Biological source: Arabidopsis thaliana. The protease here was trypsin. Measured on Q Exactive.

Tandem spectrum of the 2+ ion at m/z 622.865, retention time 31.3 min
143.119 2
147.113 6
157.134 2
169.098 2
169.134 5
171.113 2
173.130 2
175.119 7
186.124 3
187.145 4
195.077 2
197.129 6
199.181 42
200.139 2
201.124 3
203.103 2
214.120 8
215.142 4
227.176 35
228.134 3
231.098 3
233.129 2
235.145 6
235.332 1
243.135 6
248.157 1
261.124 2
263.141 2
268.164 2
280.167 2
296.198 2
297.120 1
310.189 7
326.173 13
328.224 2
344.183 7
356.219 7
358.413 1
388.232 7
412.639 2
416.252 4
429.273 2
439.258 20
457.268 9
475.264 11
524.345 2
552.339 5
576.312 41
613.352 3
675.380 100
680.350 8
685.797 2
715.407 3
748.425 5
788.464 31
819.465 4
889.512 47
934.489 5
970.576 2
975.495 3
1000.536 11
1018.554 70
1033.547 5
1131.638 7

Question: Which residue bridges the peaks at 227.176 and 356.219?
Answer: For a gap of 129.043, the match is glutamate (E), with residue mass 129.043.

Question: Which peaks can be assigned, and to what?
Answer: 175.119 (y1 +R), 388.232 (y4 +GGV), 475.264 (y5 +S), 576.312 (y6 +T), 675.380 (y7 +V), 788.464 (y8 +I), 889.512 (y9 +T), 1018.554 (y10 +E), 1131.638 (y11 +L), 227.176 (b2 +LL), 356.219 (b3 +E), 457.268 (b4 +T), 1000.536 (y10-H2O), 439.258 (b4-H2O), 552.339 (b5-H2O), 199.181 (a2), 328.224 (a3), 429.273 (a4), 173.130 (int. VT-CO), 201.124 (int. VT), 203.103 (int. ET-CO), 214.120 (int. GGV), 231.098 (int. ET), 243.135 (int. LE), 326.173 (int. LET-H2O), 344.183 (int. LET)

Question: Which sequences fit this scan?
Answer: LLETIVTSGGVR 0.99

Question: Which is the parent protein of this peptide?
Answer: Protein MODIFIED TRANSPORT TO THE VACUOLE 1 (MTV1, Q9C5H4), residues 267 to 278 (not unique: other genes encoding it, 1).